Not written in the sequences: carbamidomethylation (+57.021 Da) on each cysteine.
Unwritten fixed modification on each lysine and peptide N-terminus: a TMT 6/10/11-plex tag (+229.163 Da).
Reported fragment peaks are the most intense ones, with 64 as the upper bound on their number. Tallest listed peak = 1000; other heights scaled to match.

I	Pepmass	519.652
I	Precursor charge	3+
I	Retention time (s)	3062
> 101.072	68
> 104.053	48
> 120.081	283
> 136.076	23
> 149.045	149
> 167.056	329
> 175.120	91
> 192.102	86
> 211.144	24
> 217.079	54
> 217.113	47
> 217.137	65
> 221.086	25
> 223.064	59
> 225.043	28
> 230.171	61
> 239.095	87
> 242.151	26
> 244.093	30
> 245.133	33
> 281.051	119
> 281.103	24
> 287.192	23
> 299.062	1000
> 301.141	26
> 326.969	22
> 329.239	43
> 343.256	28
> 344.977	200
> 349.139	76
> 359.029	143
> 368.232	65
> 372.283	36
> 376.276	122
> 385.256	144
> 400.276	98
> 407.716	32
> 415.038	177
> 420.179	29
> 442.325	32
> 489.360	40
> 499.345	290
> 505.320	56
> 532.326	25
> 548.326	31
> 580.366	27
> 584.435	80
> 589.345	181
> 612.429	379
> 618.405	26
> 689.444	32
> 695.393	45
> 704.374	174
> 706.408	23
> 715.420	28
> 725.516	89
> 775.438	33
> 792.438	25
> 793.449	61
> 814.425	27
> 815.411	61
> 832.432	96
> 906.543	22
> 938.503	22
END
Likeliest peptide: VIGILQDGFPIR
Posterior probability: 0.99
Modified residues: only the fixed ones
Formula: C70[13C]4H122N17[15N]O18
Calculated monoisotopic mass: 1555.9289 Da
From protein: Similar to 3110080A02Rik protein (Predicted) (Ttpal, A6JX39)
Taxon: Rattus norvegicus
Observed mass: 1555.934 Da
Residues the ladder does not order: P10-I11
Assigned peaks: 101.072 immonium Q, 120.081 immonium F, 175.120 y(1)+, 230.171 tag ion, 329.239 b(1)+, 368.232 y(3)-NH3+, 385.256 y(3)+, 407.716 y(7)-H2O++, 442.325 b(2)+, 499.345 b(3)+, 532.326 y(4)+, 584.435 a(4)+, 589.345 y(5)+, 612.429 b(4)+, 704.374 y(6)+, 725.516 b(5)+, 814.425 y(7)-H2O+, 815.411 y(7)-NH3+, 832.432 y(7)+

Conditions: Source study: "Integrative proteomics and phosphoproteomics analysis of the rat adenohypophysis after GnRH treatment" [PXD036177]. The analysed material came from Rattus norvegicus. Protein cleavage by trypsin. Mass spectrometer: Q Exactive HF. Fragmentation method: HCD.